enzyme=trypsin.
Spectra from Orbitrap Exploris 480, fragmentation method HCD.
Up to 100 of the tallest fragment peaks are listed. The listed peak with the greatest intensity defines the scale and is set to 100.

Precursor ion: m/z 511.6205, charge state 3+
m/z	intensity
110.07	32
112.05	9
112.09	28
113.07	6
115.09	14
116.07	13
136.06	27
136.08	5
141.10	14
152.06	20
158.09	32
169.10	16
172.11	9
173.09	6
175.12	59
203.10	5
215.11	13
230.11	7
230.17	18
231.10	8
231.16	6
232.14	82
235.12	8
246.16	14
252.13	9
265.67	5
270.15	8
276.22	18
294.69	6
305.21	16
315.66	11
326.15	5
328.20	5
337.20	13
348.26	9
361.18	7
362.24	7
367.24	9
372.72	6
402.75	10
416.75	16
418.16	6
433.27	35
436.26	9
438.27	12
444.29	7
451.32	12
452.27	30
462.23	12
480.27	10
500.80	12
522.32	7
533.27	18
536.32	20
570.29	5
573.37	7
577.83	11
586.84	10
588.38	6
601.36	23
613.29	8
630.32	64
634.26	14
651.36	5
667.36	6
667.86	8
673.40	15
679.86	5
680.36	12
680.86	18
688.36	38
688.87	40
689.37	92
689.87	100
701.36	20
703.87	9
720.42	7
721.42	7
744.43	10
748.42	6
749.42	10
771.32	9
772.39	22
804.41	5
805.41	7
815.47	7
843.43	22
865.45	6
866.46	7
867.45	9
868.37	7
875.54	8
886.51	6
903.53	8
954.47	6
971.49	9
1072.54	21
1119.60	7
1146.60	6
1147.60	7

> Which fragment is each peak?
{"y(1) +R": 175.12, "y(2) +G": 232.14, "y(3) +E": 361.18, "y(4) +T": 462.23, "y(5) +A": 533.27, "y(6) +P": 630.32, "y(6)++": 315.66, "y(7) +A": 701.36, "y(8) +A": 772.39, "y(9) +A": 843.43, "y(10) +Q": 971.49, "y(11) +T": 1072.54, "b(1)++ +(tmtpro)-R": 231.16, "b(5)++": 416.75, "b(6) +A": 903.53, "b(6)++": 452.27, "b(7)++ +P": 500.80, "b(8)++ +A": 536.32, "b(9)++ +T": 586.84, "b(10)++ +E": 651.36, "y(1)-NH3": 158.09, "y(2)-NH3": 215.11, "y(6)-NH3": 613.29, "y(10)-NH3": 954.47, "b(3)-NH3": 673.40, "b(3)-NH3++": 337.20, "b(4)-NH3": 744.43, "b(4)-NH3++": 372.72, "b(5)-NH3": 815.47, "b(6)-NH3": 886.51, "b(9)-H2O++": 577.83, "a(6)": 875.54, "internal-PAT-H2O": 252.13, "internal-PAT": 270.15, "imm. R-NH3": 112.09, "cleaved tag": 305.21}

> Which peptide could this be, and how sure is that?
{"(tmtpro)-RTQAAAPATEGR": "99%"}

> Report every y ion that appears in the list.
y1, y2, y3, y4, y5, y6, y7, y8, y9, y10 and y11.

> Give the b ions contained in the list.
b1, b5, b6, b7, b8, b9 and b10.

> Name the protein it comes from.
Rho GTPase-activating protein 6 (ARHGAP6, O43182), residues 799 to 810.